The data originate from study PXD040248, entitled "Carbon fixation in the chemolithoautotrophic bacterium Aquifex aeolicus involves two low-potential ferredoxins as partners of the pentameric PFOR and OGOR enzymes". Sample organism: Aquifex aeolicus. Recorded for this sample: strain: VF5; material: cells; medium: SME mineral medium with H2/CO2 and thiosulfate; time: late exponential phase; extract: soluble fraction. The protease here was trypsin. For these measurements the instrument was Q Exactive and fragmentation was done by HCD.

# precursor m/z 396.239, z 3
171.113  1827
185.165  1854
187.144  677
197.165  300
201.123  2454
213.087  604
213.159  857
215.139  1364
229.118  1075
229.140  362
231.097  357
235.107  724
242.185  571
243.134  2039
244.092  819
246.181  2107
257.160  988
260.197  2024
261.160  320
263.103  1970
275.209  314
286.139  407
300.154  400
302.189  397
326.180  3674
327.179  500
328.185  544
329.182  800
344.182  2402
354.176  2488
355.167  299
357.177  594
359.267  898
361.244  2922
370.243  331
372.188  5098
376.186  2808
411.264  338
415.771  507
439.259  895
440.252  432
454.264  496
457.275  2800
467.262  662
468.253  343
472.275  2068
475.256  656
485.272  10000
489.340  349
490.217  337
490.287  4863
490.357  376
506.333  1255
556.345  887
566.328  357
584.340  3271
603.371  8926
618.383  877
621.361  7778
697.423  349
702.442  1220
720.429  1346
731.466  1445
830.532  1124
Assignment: KGADIVIETLK - 0.75 or KGADLVIETLK - 0.25
Leucine and isoleucine cannot be told apart here.
Measured neutral mass: 1185.695 Da
Peak assignments, taking the likeliest candidate:
IV-CO internal: 185.17
TL-CO internal: 187.14
DI-CO internal: 201.12
ET-H2O internal: 213.09
IV internal: 213.16
TL internal: 215.14
DI internal: 229.12
ET internal: 231.10
y2-H2O: 242.19
IE internal: 243.13
GAD internal: 244.09
b3: 257.16
y2: 260.20
ADI internal: 300.15
y5 2+: 302.19
DIV internal: 328.19
IET internal: 344.18
b4-H2O: 354.18
GADI internal: 357.18
y3: 361.24
b4: 372.19
a5: 457.28
b5-H2O: 467.26
y4-H2O: 472.28
b5: 485.27
y4: 490.29
a6: 556.35
b6-H2O: 566.33
b6: 584.34
y5: 603.37
b7: 697.42
y6: 702.44
Further peaks fit a co-eluting peptide: AVDFLVK, charge 2, m/z 396.24; its peaks: b2 171.11, y2 246.18, b3 286.14, y3 359.27, y4 506.33, y5 621.36, y6 720.43